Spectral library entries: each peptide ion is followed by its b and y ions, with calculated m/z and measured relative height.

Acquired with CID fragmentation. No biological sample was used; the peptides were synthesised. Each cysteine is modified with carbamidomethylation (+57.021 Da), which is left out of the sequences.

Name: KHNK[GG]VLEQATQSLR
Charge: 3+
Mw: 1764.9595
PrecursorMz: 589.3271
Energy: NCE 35
peaks:
  - mz: 175.119
    i: 4
    ann: "y1"
  - mz: 252.150
    i: 3
    ann: "y4(2+)"
  - mz: 266.161
    i: 12
    ann: "b2"
  - mz: 288.203
    i: 6
    ann: "y2"
  - mz: 302.674
    i: 5
    ann: "y5(2+)"
  - mz: 311.675
    i: 3
    ann: "b4(2+)"
  - mz: 338.193
    i: 4
    ann: "y6(2+)"
  - mz: 361.209
    i: 23
    ann: "b5(2+)"
  - mz: 375.235
    i: 28
    ann: "y3"
  - mz: 380.204
    i: 4
    ann: "b3"
  - mz: 402.222
    i: 6
    ann: "y7(2+)"
  - mz: 417.751
    i: 75
    ann: "b6(2+)"
  - mz: 466.743
    i: 10
    ann: "y8(2+)"
  - mz: 482.272
    i: 84
    ann: "b7(2+)"
  - mz: 503.294
    i: 42
    ann: "y4"
  - mz: 523.285
    i: 13
    ann: "y9(2+)"
  - mz: 546.301
    i: 77
    ann: "b8(2+)"
  - mz: 572.820
    i: 47
    ann: "y10(2+)"
  - mz: 581.820
    i: 85
    ann: "b9(2+)"
  - mz: 604.341
    i: 100
    ann: "y5"
  - mz: 622.342
    i: 6
    ann: "b4"
  - mz: 632.344
    i: 36
    ann: "b10(2+)"
  - mz: 675.378
    i: 73
    ann: "y6"
  - mz: 693.889
    i: 7
    ann: "y11(2+)"
  - mz: 696.373
    i: 31
    ann: "b11(2+)"
  - mz: 721.410
    i: 22
    ann: "b5"
  - mz: 739.889
    i: 10
    ann: "b12(2+)"
  - mz: 750.910
    i: 22
    ann: "y12(2+)"
  - mz: 796.431
    i: 16
    ann: "b13(2+)"
  - mz: 803.437
    i: 46
    ann: "y7"
  - mz: 819.440
    i: 40
    ann: "y13(2+)"
  - mz: 834.494
    i: 20
    ann: "b6"
  - mz: 932.480
    i: 25
    ann: "y8"
  - mz: 963.537
    i: 10
    ann: "b7"
  - mz: 1045.564
    i: 7
    ann: "y9"

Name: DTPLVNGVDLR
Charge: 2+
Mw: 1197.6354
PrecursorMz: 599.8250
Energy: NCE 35
peaks:
  - mz: 288.203
    i: 4
    ann: "y2"
  - mz: 403.230
    i: 4
    ann: "y3"
  - mz: 427.219
    i: 4
    ann: "b4"
  - mz: 491.788
    i: 100
    ann: "y9(2+)"
  - mz: 502.298
    i: 2
    ann: "y4"
  - mz: 526.287
    i: 13
    ann: "b5"
  - mz: 542.311
    i: 2
    ann: "y10(2+)"
  - mz: 559.320
    i: 5
    ann: "y5"
  - mz: 640.330
    i: 2
    ann: "b6"
  - mz: 673.363
    i: 16
    ann: "y6"
  - mz: 772.431
    i: 5
    ann: "y7"
  - mz: 796.420
    i: 3
    ann: "b8"
  - mz: 911.447
    i: 2
    ann: "b9"
  - mz: 982.568
    i: 5
    ann: "y9"

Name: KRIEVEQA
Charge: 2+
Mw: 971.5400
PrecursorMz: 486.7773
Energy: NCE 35
peaks:
  - mz: 218.114
    i: 13
    ann: "y2"
  - mz: 285.203
    i: 6
    ann: "b2"
  - mz: 313.703
    i: 3
    ann: "b5(2+)"
  - mz: 347.156
    i: 5
    ann: "y3"
  - mz: 378.224
    i: 8
    ann: "b6(2+)"
  - mz: 398.287
    i: 2
    ann: "b3"
  - mz: 442.253
    i: 100
    ann: "b7(2+)"
  - mz: 446.225
    i: 6
    ann: "y4"
  - mz: 527.330
    i: 17
    ann: "b4"
  - mz: 626.398
    i: 32
    ann: "b5"
  - mz: 688.351
    i: 3
    ann: "y6"
  - mz: 755.441
    i: 56
    ann: "b6"
  - mz: 844.452
    i: 4
    ann: "y7"

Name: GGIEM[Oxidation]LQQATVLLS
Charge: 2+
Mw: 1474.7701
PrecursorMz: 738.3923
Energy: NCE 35
peaks:
  - mz: 332.218
    i: 10
    ann: "y3"
  - mz: 603.371
    i: 20
    ann: "y6"
  - mz: 1045.498
    i: 20
    ann: "b10"
  - mz: 1144.567
    i: 90
    ann: "b11"
  - mz: 1257.651
    i: 100
    ann: "b12"

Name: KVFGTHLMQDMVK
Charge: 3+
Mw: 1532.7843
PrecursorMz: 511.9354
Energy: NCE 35
peaks:
  - mz: 228.171
    i: 2
    ann: "b2"
  - mz: 246.181
    i: 2
    ann: "y2"
  - mz: 335.687
    i: 9
    ann: "b6(2+)"
  - mz: 375.239
    i: 1
    ann: "b3"
  - mz: 377.222
    i: 9
    ann: "y3"
  - mz: 392.229
    i: 8
    ann: "b7(2+)"
  - mz: 432.261
    i: 5
    ann: "b4"
  - mz: 457.749
    i: 3
    ann: "b8(2+)"
  - mz: 492.249
    i: 5
    ann: "y4"
  - mz: 501.249
    i: 5
    ann: "y8(2+)"
  - mz: 533.308
    i: 2
    ann: "b5"
  - mz: 551.773
    i: 3
    ann: "y9(2+)"
  - mz: 579.292
    i: 12
    ann: "b10(2+)"
  - mz: 580.284
    i: 8
    ann: "y10(2+)"
  - mz: 620.307
    i: 7
    ann: "y5"
  - mz: 644.812
    i: 14
    ann: "b11(2+)"
  - mz: 653.818
    i: 93
    ann: "y11(2+)"
  - mz: 670.367
    i: 8
    ann: "b6"
  - mz: 694.347
    i: 15
    ann: "b12(2+)"
  - mz: 703.352
    i: 100
    ann: "y12(2+)"
  - mz: 751.348
    i: 17
    ann: "y6"
  - mz: 783.451
    i: 1
    ann: "b7"
  - mz: 864.432
    i: 8
    ann: "y7"

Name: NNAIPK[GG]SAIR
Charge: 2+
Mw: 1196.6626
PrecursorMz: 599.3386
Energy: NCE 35
peaks:
  - mz: 229.093
    i: 12
    ann: "b2"
  - mz: 300.130
    i: 43
    ann: "b3"
  - mz: 393.235
    i: 7
    ann: "y6(2+)"
  - mz: 413.214
    i: 24
    ann: "b4"
  - mz: 446.272
    i: 3
    ann: "y4"
  - mz: 449.777
    i: 1
    ann: "y7(2+)"
  - mz: 485.296
    i: 1
    ann: "y8(2+)"
  - mz: 542.317
    i: 6
    ann: "y9(2+)"
  - mz: 785.463
    i: 100
    ann: "y6"
  - mz: 898.547
    i: 11
    ann: "y7"
  - mz: 969.584
    i: 6
    ann: "y8"

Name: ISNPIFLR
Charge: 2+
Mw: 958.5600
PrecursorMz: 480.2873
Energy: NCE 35
peaks:
  - mz: 175.119
    i: 2
    ann: "y1"
  - mz: 201.123
    i: 14
    ann: "b2"
  - mz: 288.203
    i: 4
    ann: "y2"
  - mz: 315.166
    i: 14
    ann: "b3"
  - mz: 323.208
    i: 6
    ann: "y5(2+)"
  - mz: 380.229
    i: 62
    ann: "y6(2+)"
  - mz: 412.219
    i: 2
    ann: "b4"
  - mz: 423.745
    i: 4
    ann: "y7(2+)"
  - mz: 435.271
    i: 12
    ann: "y3"
  - mz: 525.303
    i: 3
    ann: "b5"
  - mz: 548.355
    i: 5
    ann: "y4"
  - mz: 645.408
    i: 100
    ann: "y5"
  - mz: 672.372
    i: 2
    ann: "b6"
  - mz: 759.451
    i: 58
    ann: "y6"
  - mz: 785.456
    i: 1
    ann: "b7"
  - mz: 846.483
    i: 17
    ann: "y7"

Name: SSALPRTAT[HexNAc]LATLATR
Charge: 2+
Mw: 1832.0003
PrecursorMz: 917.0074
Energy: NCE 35
peaks:
  - mz: 276.167
    i: 6
    ann: "y2"
  - mz: 347.204
    i: 10
    ann: "y3"
  - mz: 359.193
    i: 17
    ann: "b4"
  - mz: 392.719
    i: 4
    ann: "b8(2+)"
  - mz: 456.245
    i: 2
    ann: "b5"
  - mz: 460.288
    i: 20
    ann: "y4"
  - mz: 525.295
    i: 5
    ann: "y8(2+)"
  - mz: 544.783
    i: 6
    ann: "b9(2+)"
  - mz: 561.336
    i: 15
    ann: "y5"
  - mz: 601.325
    i: 4
    ann: "b10(2+)"
  - mz: 611.338
    i: 9
    ann: "y10(2+)"
  - mz: 612.346
    i: 28
    ann: "b6"
  - mz: 632.373
    i: 40
    ann: "y6"
  - mz: 636.843
    i: 19
    ann: "b11(2+)"
  - mz: 687.367
    i: 4
    ann: "b12(2+)"
  - mz: 689.388
    i: 13
    ann: "y11(2+)"
  - mz: 713.394
    i: 20
    ann: "b7"
  - mz: 737.915
    i: 100
    ann: "y12(2+)"
  - mz: 743.909
    i: 3
    ann: "b13(2+)"
  - mz: 745.457
    i: 30
    ann: "y7"
  - mz: 779.428
    i: 3
    ann: "b14(2+)"
  - mz: 784.431
    i: 22
    ann: "b8"
  - mz: 794.457
    i: 74
    ann: "y13(2+)"
  - mz: 829.975
    i: 33
    ann: "y14(2+)"
  - mz: 873.491
    i: 49
    ann: "y15(2+)"
  - mz: 1088.558
    i: 7
    ann: "b9"
  - mz: 1201.642
    i: 19
    ann: "b10"
  - mz: 1221.668
    i: 80
    ann: "y10"
  - mz: 1272.679
    i: 54
    ann: "b11"
  - mz: 1373.727
    i: 33
    ann: "b12"
  - mz: 1377.770
    i: 3
    ann: "y11"
  - mz: 1474.822
    i: 13
    ann: "y12"
  - mz: 1486.811
    i: 44
    ann: "b13"
  - mz: 1557.848
    i: 39
    ann: "b14"
  - mz: 1587.906
    i: 12
    ann: "y13"
  - mz: 1658.896
    i: 93
    ann: "b15"

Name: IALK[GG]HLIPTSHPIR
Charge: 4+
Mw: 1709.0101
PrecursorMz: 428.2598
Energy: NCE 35
peaks:
  - mz: 175.119
    i: 1
    ann: "y1"
  - mz: 185.128
    i: 8
    ann: "b2"
  - mz: 193.132
    i: 4
    ann: "y3(2+)"
  - mz: 261.661
    i: 2
    ann: "y4(2+)"
  - mz: 269.821
    i: 3
    ann: "y7(3+)"
  - mz: 288.203
    i: 1
    ann: "y2"
  - mz: 339.208
    i: 3
    ann: "b5(2+)"
  - mz: 385.256
    i: 17
    ann: "y3"
  - mz: 390.896
    i: 3
    ann: "y10(3+)"
  - mz: 395.750
    i: 15
    ann: "b6(2+)"
  - mz: 404.227
    i: 56
    ann: "y7(2+)"
  - mz: 442.594
    i: 5
    ann: "b11(3+)"
  - mz: 452.292
    i: 17
    ann: "b7(2+)"
  - mz: 460.769
    i: 7
    ann: "y8(2+)"
  - mz: 471.609
    i: 15
    ann: "y11(3+)"
  - mz: 509.304
    i: 97
    ann: "y12(3+)"
  - mz: 517.311
    i: 2
    ann: "y9(2+)"
  - mz: 522.315
    i: 2
    ann: "y4"
  - mz: 532.983
    i: 100
    ann: "y13(3+)"
  - mz: 585.841
    i: 5
    ann: "y10(2+)"
  - mz: 594.859
    i: 2
    ann: "b10(2+)"
  - mz: 609.347
    i: 3
    ann: "y5"
  - mz: 663.388
    i: 2
    ann: "b11(2+)"
  - mz: 677.409
    i: 3
    ann: "b5"
  - mz: 706.910
    i: 1
    ann: "y11(2+)"
  - mz: 710.394
    i: 1
    ann: "y6"
  - mz: 790.493
    i: 5
    ann: "b6"
  - mz: 807.447
    i: 6
    ann: "y7"

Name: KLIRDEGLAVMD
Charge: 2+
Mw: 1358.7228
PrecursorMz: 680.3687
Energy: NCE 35
peaks:
  - mz: 242.186
    i: 2
    ann: "b2"
  - mz: 265.085
    i: 9
    ann: "y2"
  - mz: 364.154
    i: 3
    ann: "y3"
  - mz: 435.191
    i: 2
    ann: "y4"
  - mz: 463.277
    i: 3
    ann: "b8(2+)"
  - mz: 498.795
    i: 24
    ann: "b9(2+)"
  - mz: 511.371
    i: 2
    ann: "b4"
  - mz: 548.275
    i: 100
    ann: "y5"
  - mz: 605.296
    i: 11
    ann: "y6"
  - mz: 613.850
    i: 97
    ann: "b11(2+)"
  - mz: 616.321
    i: 1
    ann: "y11(2+)"
  - mz: 626.398
    i: 7
    ann: "b5"
  - mz: 734.339
    i: 3
    ann: "y7"
  - mz: 755.441
    i: 7
    ann: "b6"
  - mz: 812.462
    i: 2
    ann: "b7"
  - mz: 925.547
    i: 16
    ann: "b8"
  - mz: 996.584
    i: 19
    ann: "b9"
  - mz: 1005.467
    i: 1
    ann: "y9"
  - mz: 1095.652
    i: 30
    ann: "b10"
  - mz: 1118.551
    i: 3
    ann: "y10"
  - mz: 1231.635
    i: 4
    ann: "y11"